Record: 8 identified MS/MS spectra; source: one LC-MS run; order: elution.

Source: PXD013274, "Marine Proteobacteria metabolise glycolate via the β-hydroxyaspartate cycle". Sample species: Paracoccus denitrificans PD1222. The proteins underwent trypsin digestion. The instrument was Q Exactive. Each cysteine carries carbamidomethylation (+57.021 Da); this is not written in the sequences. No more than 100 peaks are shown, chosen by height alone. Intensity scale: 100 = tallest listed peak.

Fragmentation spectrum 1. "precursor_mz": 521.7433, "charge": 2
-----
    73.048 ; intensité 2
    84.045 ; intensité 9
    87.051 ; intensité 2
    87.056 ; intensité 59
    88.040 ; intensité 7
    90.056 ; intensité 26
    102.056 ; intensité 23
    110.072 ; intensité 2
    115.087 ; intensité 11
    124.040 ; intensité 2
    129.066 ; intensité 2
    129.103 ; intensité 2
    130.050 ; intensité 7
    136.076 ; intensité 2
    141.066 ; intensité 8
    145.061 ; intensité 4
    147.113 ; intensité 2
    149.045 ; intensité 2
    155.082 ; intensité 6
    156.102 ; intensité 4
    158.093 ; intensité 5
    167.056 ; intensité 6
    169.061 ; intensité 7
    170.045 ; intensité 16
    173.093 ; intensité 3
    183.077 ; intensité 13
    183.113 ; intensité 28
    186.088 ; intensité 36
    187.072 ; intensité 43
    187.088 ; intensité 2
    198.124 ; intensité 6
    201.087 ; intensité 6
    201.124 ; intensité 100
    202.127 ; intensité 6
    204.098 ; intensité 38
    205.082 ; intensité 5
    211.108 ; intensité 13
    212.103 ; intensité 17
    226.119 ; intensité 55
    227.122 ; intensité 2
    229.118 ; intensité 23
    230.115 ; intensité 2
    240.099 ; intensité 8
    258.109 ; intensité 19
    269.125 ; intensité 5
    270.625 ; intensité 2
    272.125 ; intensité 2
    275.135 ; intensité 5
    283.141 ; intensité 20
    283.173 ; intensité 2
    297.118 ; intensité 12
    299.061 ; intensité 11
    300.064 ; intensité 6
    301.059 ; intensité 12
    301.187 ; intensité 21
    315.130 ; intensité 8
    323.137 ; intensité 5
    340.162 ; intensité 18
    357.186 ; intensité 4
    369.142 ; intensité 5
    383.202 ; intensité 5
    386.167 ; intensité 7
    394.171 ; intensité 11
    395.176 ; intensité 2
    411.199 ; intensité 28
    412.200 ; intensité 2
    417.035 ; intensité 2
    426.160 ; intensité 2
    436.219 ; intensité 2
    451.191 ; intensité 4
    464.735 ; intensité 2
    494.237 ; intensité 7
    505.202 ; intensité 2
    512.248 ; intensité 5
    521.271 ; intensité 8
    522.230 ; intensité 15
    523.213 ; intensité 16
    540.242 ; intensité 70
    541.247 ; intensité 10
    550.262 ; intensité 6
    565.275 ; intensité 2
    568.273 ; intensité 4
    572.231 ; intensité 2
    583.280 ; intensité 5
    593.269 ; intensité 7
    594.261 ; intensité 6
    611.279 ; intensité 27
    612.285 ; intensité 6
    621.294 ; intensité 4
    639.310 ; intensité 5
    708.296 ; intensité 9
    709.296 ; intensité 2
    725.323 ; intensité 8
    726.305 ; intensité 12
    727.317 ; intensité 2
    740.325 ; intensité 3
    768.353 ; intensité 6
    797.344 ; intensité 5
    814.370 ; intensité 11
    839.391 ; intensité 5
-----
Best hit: EVPQGGAEANA
Estimated probability: 99%
Elemental formula: C42H67N13O18
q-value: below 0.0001
Neutral mass: 1041.472 Da
Order taken from the database: E1-V2, P3-G6
Assigned peaks:
84.05 imm E-H2O
87.06 imm N
90.06 y1+
102.06 a1+
186.09 y2-H2O+
187.07 y2-NH3+
201.12 a2+
202.13 a2+ M+1
204.10 y2+
211.11 b2-H2O+
229.12 b2+
258.11 y3-NH3+
272.13 int AEA
275.14 y3+
283.14 int PQG
297.12 int EAN-H2O
315.13 int EAN
340.16 int PQGG
386.17 y4-H2O+
411.20 int PQGGA
412.20 int PQGGA M+1
436.22 b4-H2O+
540.24 int PQGGAE
541.25 int PQGGAE M+1
550.26 b6-H2O+
568.27 b6+
572.23 y7-NH3+
621.29 b7-H2O+
639.31 b7+
768.35 b8+
797.34 y9-NH3+
814.37 y9+
839.39 b9+

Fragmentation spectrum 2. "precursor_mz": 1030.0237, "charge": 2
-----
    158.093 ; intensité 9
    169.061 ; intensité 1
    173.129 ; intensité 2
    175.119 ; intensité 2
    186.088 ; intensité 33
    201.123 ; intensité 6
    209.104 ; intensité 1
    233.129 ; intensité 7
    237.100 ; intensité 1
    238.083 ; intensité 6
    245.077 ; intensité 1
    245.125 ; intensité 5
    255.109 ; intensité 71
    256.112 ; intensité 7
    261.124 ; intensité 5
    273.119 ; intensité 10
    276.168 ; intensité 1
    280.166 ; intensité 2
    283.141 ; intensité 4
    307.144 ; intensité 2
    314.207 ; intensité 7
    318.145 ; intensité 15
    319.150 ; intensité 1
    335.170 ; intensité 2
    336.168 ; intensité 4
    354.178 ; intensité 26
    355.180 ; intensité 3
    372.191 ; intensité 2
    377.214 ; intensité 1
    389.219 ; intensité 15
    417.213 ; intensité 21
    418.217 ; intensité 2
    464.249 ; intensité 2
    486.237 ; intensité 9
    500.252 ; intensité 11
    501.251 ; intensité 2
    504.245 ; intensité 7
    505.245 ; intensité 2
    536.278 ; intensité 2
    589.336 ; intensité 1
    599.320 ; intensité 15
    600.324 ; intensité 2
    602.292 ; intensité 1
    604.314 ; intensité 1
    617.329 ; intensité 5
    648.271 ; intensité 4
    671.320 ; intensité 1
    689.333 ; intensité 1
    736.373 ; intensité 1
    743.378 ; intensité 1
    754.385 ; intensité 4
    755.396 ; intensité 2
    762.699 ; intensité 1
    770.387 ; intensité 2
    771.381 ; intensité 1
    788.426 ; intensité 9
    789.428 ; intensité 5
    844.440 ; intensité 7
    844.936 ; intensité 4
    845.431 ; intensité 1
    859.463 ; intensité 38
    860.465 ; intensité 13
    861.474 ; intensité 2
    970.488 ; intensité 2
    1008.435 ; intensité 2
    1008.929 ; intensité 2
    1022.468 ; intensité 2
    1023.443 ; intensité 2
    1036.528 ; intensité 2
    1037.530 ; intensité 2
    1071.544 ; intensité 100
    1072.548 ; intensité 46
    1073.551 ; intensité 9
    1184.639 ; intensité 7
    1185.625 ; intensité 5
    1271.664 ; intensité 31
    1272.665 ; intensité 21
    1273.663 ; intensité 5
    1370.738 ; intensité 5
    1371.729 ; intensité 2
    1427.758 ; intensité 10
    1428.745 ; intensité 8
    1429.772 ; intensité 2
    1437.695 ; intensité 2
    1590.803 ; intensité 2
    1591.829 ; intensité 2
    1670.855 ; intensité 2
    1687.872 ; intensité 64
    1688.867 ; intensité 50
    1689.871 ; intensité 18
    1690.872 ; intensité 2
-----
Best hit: NASVPYGVSIPDAPNLSTTR
Estimated probability: 99%
Elemental formula: C89H143N25O31
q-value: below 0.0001
Neutral mass: 2058.033 Da
Order taken from the database: N1-A2, P11-D12, P14-L16
Assigned peaks:
158.09 a2+
169.06 b2-NH3+
173.13 int SI-CO
175.12 y1+
186.09 b2+
201.12 int SI
233.13 int PY-CO
245.13 a3+
255.11 b3-H2O+
256.11 b3-H2O+ M+1
261.12 int PY
273.12 b3+
276.17 y2+
283.14 int APN
318.15 int PYG
319.15 int PYG M+1
354.18 b4-H2O+
355.18 b4-H2O+ M+1
372.19 b4+
377.21 y3+
417.21 int VPYG
418.22 int VPYG M+1
464.25 y4+
504.25 int PYGVS
505.25 int PYGVS M+1
536.28 y10++
617.33 int PYGVSI
671.32 b7-H2O+
689.33 b7+
770.39 b8-H2O+
771.38 b8-NH3+
788.43 y7+
789.43 y7+ M+1
844.44 y16++
844.94 y16++ M+1
845.43 y16++ M+2
859.46 y8+
860.47 y8+ M+1
861.47 y8+ M+2
970.49 b10-H2O+
1071.54 y10+
1072.55 y10+ M+1
1073.55 y10+ M+2
1184.64 y11+
1271.66 y12+
1272.67 y12+ M+1
1273.66 y12+ M+2
1370.74 y13+
1427.76 y14+
1590.80 y15+
1670.86 y16-NH3+
1687.87 y16+
1688.87 y16+ M+1
1689.87 y16+ M+2
1690.87 y16+ M+3

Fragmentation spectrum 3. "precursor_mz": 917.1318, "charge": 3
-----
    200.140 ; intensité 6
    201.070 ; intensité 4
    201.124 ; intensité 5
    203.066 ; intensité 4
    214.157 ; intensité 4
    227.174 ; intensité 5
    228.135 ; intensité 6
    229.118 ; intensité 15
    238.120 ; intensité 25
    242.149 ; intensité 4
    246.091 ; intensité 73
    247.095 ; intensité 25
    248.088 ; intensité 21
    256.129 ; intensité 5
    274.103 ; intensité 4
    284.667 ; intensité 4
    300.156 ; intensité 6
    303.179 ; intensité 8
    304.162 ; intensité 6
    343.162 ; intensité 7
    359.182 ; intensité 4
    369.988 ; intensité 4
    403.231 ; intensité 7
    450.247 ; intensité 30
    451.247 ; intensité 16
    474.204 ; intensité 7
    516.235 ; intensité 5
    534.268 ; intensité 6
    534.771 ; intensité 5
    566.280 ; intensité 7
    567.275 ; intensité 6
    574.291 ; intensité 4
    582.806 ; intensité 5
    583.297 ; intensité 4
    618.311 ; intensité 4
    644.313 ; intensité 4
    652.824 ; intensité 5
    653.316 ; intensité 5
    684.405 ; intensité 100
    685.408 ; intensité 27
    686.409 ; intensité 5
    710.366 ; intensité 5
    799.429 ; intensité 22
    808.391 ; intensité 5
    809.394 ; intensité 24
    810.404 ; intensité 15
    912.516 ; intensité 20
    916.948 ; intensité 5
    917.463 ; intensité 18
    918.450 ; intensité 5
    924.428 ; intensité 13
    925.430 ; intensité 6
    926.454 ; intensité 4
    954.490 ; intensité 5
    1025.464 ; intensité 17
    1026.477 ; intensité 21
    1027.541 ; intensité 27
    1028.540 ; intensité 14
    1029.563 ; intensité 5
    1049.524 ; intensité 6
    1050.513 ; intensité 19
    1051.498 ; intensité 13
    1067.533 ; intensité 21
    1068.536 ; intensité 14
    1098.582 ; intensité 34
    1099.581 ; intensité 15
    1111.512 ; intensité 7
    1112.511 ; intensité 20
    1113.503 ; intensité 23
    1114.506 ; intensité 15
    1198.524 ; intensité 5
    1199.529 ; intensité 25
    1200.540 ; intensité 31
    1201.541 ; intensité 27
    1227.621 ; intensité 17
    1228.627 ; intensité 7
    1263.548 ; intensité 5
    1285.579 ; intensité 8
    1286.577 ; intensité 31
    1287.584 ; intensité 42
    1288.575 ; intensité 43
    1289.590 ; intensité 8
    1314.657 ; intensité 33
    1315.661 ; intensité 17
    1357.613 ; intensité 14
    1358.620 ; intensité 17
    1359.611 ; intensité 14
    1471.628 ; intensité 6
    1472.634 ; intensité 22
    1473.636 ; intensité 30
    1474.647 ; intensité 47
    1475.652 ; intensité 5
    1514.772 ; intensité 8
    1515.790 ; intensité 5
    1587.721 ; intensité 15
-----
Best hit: QIAM[Oxidation]HIAATNPASLSEADLDPALVER
Estimated probability: 99%
Elemental formula: C117H193N33O41S
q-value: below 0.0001
Neutral mass: 2748.374 Da
Order taken from the database: Q1-I2, A3-I6, A7-N10, P11-A12, S13-L14, P21-L23, E25-R26
Assigned peaks:
214.16 a2+
238.12 int PAS-H2O
242.15 b2+
256.13 int PAS
300.16 int ADL
304.16 y2+
403.23 y3+
534.27 b10++
534.77 b10++ M+1
618.31 b12++
652.82 b13-H2O++
653.32 b13-NH3++
684.41 y6+
685.41 y6+ M+1
686.41 y6+ M+2
710.37 b6+
799.43 y7+
912.52 y8+
1027.54 y9+
1028.54 y9+ M+1
1049.52 b10-H2O+
1050.51 b10-NH3+
1067.53 b10+
1068.54 b10+ M+1
1098.58 y10+
1099.58 y10+ M+1
1227.62 y11+
1228.63 y11+ M+1
1314.66 y12+
1315.66 y12+ M+1
1514.77 y14+

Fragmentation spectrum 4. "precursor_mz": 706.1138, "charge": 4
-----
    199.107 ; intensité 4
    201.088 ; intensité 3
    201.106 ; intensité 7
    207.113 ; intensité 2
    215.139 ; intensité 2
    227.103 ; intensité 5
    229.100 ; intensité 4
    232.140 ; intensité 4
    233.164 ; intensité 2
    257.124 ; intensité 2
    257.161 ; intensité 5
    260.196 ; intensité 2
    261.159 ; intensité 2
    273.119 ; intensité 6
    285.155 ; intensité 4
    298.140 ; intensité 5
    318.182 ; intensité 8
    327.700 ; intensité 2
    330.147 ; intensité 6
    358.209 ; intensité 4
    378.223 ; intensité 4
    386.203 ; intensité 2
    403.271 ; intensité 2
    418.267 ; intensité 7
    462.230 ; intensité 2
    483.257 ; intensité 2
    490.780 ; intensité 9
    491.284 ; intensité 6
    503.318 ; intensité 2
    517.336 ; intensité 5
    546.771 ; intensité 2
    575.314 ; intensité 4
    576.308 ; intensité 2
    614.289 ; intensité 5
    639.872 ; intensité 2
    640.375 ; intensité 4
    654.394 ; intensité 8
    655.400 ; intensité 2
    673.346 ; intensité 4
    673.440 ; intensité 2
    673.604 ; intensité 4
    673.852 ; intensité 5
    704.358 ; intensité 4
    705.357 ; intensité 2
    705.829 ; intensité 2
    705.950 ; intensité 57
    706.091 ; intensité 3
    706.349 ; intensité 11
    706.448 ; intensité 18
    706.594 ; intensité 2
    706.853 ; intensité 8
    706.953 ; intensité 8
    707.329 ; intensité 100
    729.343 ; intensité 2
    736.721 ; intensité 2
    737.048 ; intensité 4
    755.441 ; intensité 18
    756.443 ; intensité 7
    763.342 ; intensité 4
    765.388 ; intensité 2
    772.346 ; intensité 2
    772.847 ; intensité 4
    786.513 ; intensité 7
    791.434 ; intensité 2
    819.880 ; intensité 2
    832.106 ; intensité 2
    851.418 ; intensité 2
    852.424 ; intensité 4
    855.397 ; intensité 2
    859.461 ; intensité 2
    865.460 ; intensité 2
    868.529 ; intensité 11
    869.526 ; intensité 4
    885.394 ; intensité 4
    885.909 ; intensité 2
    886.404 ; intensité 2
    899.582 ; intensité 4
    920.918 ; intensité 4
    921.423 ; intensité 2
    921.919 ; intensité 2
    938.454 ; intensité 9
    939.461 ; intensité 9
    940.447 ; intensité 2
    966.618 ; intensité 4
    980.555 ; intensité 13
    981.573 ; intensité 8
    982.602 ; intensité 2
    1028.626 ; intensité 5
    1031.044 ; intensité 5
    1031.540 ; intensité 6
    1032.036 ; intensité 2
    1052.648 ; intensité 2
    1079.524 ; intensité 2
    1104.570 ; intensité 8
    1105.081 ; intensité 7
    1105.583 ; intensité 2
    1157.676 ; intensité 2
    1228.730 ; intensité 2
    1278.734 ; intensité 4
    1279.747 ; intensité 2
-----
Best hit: MPTGGGIFGGQTHSQSPEALLTHVTGLK
Estimated probability: 99%
Elemental formula: C123H197N35O39S
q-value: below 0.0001
Neutral mass: 2820.426 Da
Order taken from the database: M1-P2, G4-I7, G9-T12, H13-S16, P17-E18, T25-G26, L27-K28
Assigned peaks:
201.11 a2+
229.10 b2+
260.20 y2+
273.12 int TGGG
285.16 int GGGI
298.14 int PEA
318.18 int GIF
327.70 y6++
330.15 b3+
378.22 y7++
418.27 y4+
483.26 int PTGGGI
517.34 y5+
614.29 b7+
639.87 y12++
654.39 y6+
655.40 y6+ M+1
736.72 y21+++
755.44 y7+
756.44 y7+ M+1
763.34 b16-H2O++
772.35 b16++
859.46 y16++
868.53 y8+
869.53 y8+ M+1
885.39 b18++
920.92 b19++
921.42 b19++ M+1
921.92 b19++ M+2
1031.04 y20++
1031.54 y20++ M+1
1032.04 y20++ M+2
1052.65 y10+
1104.57 y21++
1105.08 y21++ M+1
1105.58 y21++ M+2
1278.73 y12+
1279.75 y12+ M+1

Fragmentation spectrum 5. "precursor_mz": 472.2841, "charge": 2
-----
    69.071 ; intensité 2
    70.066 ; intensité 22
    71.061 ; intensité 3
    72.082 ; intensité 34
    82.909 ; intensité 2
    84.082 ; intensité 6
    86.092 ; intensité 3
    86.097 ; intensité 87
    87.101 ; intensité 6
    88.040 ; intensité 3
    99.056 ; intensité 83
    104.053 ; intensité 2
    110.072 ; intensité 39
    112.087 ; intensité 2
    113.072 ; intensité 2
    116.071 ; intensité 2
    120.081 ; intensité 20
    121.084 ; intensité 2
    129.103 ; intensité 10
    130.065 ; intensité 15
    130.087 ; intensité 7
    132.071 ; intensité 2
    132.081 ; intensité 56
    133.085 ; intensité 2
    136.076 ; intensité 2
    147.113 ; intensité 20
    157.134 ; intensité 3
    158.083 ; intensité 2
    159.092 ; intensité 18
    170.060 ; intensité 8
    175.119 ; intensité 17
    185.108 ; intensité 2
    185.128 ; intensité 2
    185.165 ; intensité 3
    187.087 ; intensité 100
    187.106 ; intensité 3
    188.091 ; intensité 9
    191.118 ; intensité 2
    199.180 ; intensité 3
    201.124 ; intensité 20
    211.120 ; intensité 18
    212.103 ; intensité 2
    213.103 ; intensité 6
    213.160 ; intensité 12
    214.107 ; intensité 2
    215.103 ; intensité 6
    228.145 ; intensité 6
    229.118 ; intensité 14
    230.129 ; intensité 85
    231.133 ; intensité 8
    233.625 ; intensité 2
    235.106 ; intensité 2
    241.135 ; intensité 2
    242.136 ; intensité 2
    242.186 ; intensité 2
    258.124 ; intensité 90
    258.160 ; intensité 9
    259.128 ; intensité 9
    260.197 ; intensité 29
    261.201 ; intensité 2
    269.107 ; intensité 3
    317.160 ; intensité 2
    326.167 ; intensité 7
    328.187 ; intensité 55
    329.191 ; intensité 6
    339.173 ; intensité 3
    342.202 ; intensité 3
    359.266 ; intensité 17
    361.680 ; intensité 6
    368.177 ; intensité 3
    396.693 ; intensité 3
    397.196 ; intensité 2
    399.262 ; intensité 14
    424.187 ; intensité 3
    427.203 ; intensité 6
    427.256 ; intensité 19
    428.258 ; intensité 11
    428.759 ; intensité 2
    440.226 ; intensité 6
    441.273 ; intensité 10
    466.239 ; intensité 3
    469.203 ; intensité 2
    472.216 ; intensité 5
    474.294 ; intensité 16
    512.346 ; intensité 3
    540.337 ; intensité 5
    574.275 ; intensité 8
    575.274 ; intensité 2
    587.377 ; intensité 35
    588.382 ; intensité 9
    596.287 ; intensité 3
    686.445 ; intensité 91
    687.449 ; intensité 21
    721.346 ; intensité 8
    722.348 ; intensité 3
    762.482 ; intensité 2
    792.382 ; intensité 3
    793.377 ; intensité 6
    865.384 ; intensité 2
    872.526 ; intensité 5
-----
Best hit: AWVLDVLK
Estimated probability: 99%
Elemental formula: C46H74N10O11
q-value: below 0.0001
Neutral mass: 942.554 Da
Order taken from the database: none
Assigned peaks:
72.08 imm V
84.08 imm K-NH3
86.10 imm L/I
87.10 imm L/I M+1
88.04 imm D
129.10 y1-H2O+
130.09 y1-NH3+
147.11 y1+
159.09 imm W
185.17 int VL-CO
187.11 int DV-CO
201.12 int LD-CO
213.16 int VL
215.10 int DV
229.12 int LD
230.13 a2+
231.13 a2+ M+1
242.19 y2-H2O+
258.12 b2+
259.13 b2+ M+1
260.20 y2+
261.20 y2+ M+1
328.19 int VLD
329.19 int VLD M+1
359.27 y3+
427.26 int VLDV
428.26 int VLDV M+1
441.27 int LDVL
474.29 y4+
587.38 y5+
588.38 y5+ M+1
686.45 y6+
687.45 y6+ M+1
872.53 y7+

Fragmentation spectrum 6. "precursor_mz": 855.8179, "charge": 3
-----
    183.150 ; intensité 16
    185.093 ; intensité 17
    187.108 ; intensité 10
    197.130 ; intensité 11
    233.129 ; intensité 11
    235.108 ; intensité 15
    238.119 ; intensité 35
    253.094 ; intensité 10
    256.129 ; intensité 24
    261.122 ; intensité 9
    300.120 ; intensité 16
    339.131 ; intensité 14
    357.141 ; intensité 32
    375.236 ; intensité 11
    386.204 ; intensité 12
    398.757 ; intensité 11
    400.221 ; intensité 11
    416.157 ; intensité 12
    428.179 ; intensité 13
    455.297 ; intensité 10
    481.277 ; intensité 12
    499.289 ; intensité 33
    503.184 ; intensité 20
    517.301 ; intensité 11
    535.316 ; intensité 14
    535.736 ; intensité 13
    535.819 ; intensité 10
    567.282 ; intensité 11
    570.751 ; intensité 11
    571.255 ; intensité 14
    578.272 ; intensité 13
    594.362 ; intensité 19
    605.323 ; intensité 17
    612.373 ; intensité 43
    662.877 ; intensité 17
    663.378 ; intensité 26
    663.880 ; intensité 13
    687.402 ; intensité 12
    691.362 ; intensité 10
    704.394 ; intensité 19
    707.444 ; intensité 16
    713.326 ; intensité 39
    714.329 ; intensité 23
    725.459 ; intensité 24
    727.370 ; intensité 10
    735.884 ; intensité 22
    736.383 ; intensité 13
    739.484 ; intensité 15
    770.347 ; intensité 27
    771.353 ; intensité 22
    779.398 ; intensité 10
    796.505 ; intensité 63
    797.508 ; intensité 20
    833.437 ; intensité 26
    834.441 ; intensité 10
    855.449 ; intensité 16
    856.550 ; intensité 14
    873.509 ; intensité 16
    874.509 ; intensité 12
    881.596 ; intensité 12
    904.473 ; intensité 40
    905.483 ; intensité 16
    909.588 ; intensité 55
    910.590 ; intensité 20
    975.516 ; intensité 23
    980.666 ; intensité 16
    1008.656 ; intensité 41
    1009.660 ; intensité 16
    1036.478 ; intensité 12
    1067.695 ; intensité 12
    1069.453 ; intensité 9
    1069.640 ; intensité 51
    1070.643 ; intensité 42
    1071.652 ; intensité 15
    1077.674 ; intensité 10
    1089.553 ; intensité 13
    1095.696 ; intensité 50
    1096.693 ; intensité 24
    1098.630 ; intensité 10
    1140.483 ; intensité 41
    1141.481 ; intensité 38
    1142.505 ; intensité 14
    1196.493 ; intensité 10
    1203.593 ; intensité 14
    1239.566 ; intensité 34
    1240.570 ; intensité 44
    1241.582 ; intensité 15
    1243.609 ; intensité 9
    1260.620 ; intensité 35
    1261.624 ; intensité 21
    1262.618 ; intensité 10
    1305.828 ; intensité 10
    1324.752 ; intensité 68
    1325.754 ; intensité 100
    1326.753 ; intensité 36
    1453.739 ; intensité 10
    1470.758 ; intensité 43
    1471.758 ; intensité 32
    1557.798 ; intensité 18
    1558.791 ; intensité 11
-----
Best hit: RVVITGLGIVSPIGNNAAEVTESLR
Estimated probability: 99%
Elemental formula: C111H193N33O36
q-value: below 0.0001
Neutral mass: 2564.432 Da
Order taken from the database: R1-L7, P12-I13, T21-E22, S23-R25
Assigned peaks:
375.24 y3+
398.76 b8++
455.30 b9++
605.32 y5+
704.39 y6+
727.37 y14-NH3++
735.88 y14++
736.38 y14++ M+1
739.48 b7+
779.40 y15++
796.51 b8+
797.51 b8+ M+1
833.44 y7+
834.44 y7+ M+1
881.60 a9+
904.47 y8+
905.48 y8+ M+1
909.59 b9+
910.59 b9+ M+1
975.52 y9+
980.67 a10+
1008.66 b10+
1009.66 b10+ M+1
1067.70 a11+
1077.67 b11-H2O+
1089.55 y10+
1095.70 b11+
1096.69 b11+ M+1
1203.59 y11+
1260.62 y12+
1261.62 y12+ M+1
1262.62 y12+ M+2
1305.83 b13+
1453.74 y14-NH3+
1470.76 y14+
1471.76 y14+ M+1
1557.80 y15+
1558.79 y15+ M+1

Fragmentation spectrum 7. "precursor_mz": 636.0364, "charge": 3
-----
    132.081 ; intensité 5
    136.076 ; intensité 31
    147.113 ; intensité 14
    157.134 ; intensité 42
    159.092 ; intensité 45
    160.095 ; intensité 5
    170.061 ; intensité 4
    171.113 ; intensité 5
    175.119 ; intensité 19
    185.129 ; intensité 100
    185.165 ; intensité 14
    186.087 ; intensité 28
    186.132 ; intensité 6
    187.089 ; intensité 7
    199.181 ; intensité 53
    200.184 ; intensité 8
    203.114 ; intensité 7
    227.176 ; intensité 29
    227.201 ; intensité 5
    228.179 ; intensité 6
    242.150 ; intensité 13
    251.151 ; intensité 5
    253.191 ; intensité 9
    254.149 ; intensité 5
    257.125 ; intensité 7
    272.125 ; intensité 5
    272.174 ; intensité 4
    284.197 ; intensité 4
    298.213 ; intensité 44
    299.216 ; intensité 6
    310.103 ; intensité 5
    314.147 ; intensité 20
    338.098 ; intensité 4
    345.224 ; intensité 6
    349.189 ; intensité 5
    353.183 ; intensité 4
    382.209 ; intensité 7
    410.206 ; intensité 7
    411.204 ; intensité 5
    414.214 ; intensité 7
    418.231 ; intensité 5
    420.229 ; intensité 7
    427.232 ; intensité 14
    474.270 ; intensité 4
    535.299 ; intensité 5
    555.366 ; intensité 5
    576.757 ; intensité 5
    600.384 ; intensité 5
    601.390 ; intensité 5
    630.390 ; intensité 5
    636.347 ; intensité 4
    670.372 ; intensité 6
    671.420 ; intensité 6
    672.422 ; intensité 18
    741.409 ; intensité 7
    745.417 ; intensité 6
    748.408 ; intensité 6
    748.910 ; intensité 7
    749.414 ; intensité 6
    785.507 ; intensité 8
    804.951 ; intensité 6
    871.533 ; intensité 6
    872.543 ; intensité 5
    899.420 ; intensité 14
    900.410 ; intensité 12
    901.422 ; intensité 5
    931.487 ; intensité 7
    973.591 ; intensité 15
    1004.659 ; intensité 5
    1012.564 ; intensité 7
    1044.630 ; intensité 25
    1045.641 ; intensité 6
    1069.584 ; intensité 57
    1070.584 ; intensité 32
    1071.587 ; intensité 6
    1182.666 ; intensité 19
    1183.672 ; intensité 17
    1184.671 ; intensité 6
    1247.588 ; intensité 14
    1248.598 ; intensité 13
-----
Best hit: IALIGAGQIGGTLAHLAAMK
Estimated probability: 99%
Elemental formula: C85H148N24O23S
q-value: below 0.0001
Neutral mass: 1905.087 Da
Order taken from the database: I1-A2, G5-Q8, G11-L13, H15-L16, A18-M19
Assigned peaks:
147.11 y1+
157.13 a2+
185.13 b2+
186.09 int GAG
186.13 b2+ M+1
187.09 int GAG M+1
242.15 int IGA
257.13 int AGQ
284.20 int LIG
298.21 b3+
299.22 b3+ M+1
314.15 int GAGQ
349.19 y3+
420.23 y4+
535.30 y11++
670.37 y6+
741.41 y7+
748.41 y16++
748.91 y16++ M+1
749.41 y16++ M+2
804.95 y17++
1012.56 y10+
1069.58 y11+
1070.58 y11+ M+1
1071.59 y11+ M+2
1182.67 y12+
1183.67 y12+ M+1
1184.67 y12+ M+2

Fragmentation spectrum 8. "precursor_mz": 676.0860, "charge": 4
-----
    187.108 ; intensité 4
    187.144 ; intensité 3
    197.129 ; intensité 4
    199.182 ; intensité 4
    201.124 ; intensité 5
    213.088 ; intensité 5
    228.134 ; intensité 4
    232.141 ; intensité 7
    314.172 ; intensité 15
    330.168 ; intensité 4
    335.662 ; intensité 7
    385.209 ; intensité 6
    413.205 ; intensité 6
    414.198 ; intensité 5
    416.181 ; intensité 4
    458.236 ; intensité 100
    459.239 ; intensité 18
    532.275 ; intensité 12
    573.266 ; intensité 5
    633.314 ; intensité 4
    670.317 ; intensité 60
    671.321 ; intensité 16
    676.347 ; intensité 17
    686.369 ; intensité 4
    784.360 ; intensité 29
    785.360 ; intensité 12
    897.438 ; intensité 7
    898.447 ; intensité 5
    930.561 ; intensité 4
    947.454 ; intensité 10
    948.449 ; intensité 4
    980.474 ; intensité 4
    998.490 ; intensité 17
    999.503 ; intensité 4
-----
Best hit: ALEAFTAGADVASAVTDITLNPDPEGR
Estimated probability: 90%
Elemental formula: C116H185N31O43
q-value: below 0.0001
Neutral mass: 2700.315 Da
Order taken from the database: A1-E3, T6-D10, V11-I18, P24-E25, G26-R27
Assigned peaks:
201.12 int VT
213.09 int PD
228.13 int LN
232.14 y2+
314.17 b3+
330.17 int TDI
335.66 y6++
385.21 b4+
458.24 y4+
459.24 y4+ M+1
532.28 b5+
573.27 y5+
670.32 y6+
671.32 y6+ M+1
784.36 y7+
785.36 y7+ M+1
897.44 y8+
898.45 y8+ M+1
947.45 b10+
980.47 y9-H2O+
998.49 y9+